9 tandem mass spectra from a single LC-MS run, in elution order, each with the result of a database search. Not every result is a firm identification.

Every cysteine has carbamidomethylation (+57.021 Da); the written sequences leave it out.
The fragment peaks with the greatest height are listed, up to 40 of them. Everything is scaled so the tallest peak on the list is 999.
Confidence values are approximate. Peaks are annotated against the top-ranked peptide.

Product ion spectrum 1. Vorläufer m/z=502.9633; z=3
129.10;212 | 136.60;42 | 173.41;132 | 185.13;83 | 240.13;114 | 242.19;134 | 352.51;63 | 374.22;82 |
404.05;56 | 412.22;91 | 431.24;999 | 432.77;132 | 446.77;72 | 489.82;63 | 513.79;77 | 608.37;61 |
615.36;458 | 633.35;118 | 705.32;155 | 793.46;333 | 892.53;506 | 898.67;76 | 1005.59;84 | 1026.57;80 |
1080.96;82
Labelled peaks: [(185.13, "int IA"), (240.13, "int PAA"), (242.19, "b2"), (374.22, "y4"), (412.22, "int PGTGV"), (431.24, "y5"), (446.77, "b10^2"), (513.79, "y12^2"), (615.36, "y7"), (633.35, "y15^2"), (793.46, "b9"), (892.53, "b10"), (1005.59, "b11"), (1026.57, "y12")]
Leading candidate: LKPAAPGTGVIAGGAAR
Match probability: 0.90

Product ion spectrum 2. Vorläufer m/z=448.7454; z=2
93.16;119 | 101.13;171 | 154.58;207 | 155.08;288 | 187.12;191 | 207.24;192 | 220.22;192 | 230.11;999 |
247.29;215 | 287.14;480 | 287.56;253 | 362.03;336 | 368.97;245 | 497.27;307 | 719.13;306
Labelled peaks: [(230.11, "y2"), (287.14, "y3"), (497.27, "b5")]
Leading candidate: LQASPLGPN
Match probability: 0.70
Also possible: something unlisted (prob. 0.30)

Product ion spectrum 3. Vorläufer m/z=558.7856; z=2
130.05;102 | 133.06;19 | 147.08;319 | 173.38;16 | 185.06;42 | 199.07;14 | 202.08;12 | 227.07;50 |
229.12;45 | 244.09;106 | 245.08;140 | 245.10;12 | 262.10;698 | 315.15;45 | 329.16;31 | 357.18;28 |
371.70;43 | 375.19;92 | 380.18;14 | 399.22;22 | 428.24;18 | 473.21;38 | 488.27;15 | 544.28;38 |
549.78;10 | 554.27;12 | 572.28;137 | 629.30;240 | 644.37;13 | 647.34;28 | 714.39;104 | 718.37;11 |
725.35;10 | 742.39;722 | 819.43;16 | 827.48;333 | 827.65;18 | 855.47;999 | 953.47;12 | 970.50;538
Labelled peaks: [(130.05, "y1-NH3"), (147.08, "y1"), (229.12, "int ID"), (244.09, "y2-H2O"), (245.08, "y2-NH3"), (262.10, "y2"), (315.15, "b7^2"), (329.16, "b3"), (357.18, "y3-H2O"), (371.70, "b8^2"), (375.19, "y3"), (399.22, "int GLID"), (428.24, "b9^2"), (473.21, "b5"), (488.27, "y4"), (544.28, "a6"), (549.78, "precursor-H2O^2"), (554.27, "b6-H2O"), (572.28, "b6"), (629.30, "b7"), (644.37, "y6"), (714.39, "a8"), (725.35, "b8-NH3"), (742.39, "b8"), (827.48, "a9"), (855.47, "b9"), (953.47, "b10-NH3"), (970.50, "b10")]
Leading candidate: RGDGSVGLIDQ
Match probability: 0.99

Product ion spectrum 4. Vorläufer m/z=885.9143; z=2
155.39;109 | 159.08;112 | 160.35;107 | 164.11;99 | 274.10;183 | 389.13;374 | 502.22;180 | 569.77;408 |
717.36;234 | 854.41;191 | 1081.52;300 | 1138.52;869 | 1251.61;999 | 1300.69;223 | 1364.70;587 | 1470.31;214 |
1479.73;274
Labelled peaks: [(159.08, "int AS"), (274.10, "y3-H2O"), (389.13, "y4-H2O"), (502.22, "y5-H2O"), (569.77, "b12^2"), (717.36, "b7"), (1081.52, "b11"), (1138.52, "b12"), (1251.61, "b13"), (1300.69, "b14-CH4SO"), (1364.70, "b14"), (1479.73, "b15")]
Leading candidate: KAIM(ox)DAASGGYGLIDGTD
Match probability: 0.90

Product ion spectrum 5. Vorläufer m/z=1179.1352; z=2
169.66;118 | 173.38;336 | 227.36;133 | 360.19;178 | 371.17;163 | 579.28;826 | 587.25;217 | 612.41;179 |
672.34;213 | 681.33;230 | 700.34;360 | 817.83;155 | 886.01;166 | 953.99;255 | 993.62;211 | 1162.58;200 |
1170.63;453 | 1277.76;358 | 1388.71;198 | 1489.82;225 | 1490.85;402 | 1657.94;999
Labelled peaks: [(371.17, "b3"), (587.25, "b5"), (612.41, "y6"), (672.34, "a6"), (700.34, "b6"), (886.01, "y17^2"), (993.62, "y9"), (1170.63, "precursor-NH3^2"), (1277.76, "y12"), (1657.94, "y16")]
Leading candidate: CPLTDLPAPN(deam)GQVPQRPALAIK
Match probability: 0.85
Also possible: something unlisted (prob. 0.15)

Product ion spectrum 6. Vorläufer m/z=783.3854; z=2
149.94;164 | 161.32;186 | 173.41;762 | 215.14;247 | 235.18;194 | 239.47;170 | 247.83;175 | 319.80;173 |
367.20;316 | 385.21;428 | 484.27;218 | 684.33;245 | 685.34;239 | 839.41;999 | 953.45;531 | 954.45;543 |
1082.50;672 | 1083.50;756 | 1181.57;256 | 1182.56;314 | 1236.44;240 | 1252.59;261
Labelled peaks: [(215.14, "a2"), (367.20, "b4-H2O"), (385.21, "b4"), (484.27, "b5"), (685.34, "y6"), (839.41, "y8"), (953.45, "y9"), (954.45, "y9 M+1"), (1082.50, "y10"), (1083.50, "y10 M+1"), (1181.57, "y11"), (1252.59, "y12")]
Leading candidate: ELAAVENPGGELMVH
Match probability: 0.90

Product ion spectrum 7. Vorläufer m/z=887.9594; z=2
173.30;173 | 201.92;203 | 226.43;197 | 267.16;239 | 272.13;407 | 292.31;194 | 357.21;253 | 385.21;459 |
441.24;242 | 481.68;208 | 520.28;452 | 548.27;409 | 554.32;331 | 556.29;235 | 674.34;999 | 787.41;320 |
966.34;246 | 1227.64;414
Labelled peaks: [(272.13, "b3"), (357.21, "a4"), (385.21, "b4"), (441.24, "int PTLE"), (520.28, "a5"), (548.27, "b5"), (674.34, "y7"), (787.41, "y8"), (1227.64, "y12")]
Leading candidate: GVDLYPTLELPVGETAT
Match probability: 0.90

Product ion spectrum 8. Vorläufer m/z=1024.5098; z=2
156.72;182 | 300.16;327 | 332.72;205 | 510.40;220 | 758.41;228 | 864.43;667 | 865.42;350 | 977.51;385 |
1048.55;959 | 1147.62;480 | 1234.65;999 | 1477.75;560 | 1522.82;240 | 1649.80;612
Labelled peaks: [(300.16, "b3"), (864.43, "y7"), (977.51, "y8"), (1048.55, "y9"), (1147.62, "y10"), (1234.65, "y11"), (1477.75, "y13"), (1649.80, "y15")]
Leading candidate: LGEVGN(deam)GWSVAITTLMNER
Match probability: 0.90

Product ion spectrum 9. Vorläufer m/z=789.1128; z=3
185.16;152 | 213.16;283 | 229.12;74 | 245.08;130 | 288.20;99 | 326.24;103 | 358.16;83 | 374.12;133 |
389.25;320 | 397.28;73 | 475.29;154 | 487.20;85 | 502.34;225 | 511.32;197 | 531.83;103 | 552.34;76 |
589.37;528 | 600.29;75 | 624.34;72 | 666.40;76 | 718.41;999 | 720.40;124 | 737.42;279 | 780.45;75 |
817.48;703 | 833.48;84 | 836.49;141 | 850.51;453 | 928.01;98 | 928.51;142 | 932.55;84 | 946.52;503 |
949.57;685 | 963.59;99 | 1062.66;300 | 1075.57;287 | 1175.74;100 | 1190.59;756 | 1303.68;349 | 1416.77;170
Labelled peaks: [(185.16, "a2"), (213.16, "b2"), (229.12, "int LD"), (245.08, "int DE"), (288.20, "y2"), (326.24, "b3"), (358.16, "int LDE"), (374.12, "int DEE"), (389.25, "y3"), (397.28, "b4"), (487.20, "int LDEE"), (502.34, "y4"), (511.32, "b5"), (552.34, "int PELVL"), (589.37, "y5"), (718.41, "y6"), (737.42, "b7"), (817.48, "y7"), (833.48, "b8-NH3"), (850.51, "b8"), (928.01, "y16^2"), (928.51, "y8-H2O"), (932.55, "b9-NH3"), (946.52, "y8"), (949.57, "b9"), (1062.66, "b10"), (1075.57, "y9"), (1175.74, "b11"), (1190.59, "y10"), (1303.68, "y11"), (1416.77, "y12")]
Leading candidate: LVIANPELVLLDEEVESLTLR
Match probability: 0.99

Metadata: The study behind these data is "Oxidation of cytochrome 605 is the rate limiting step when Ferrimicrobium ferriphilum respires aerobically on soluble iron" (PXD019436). The analysed material came from Ferrimicrobium acidiphilum DSM 19497. The sample: strain: DSM 19497; material: cells. For digestion, trypsin was used. Acquired on Orbitrap Fusion with HCD.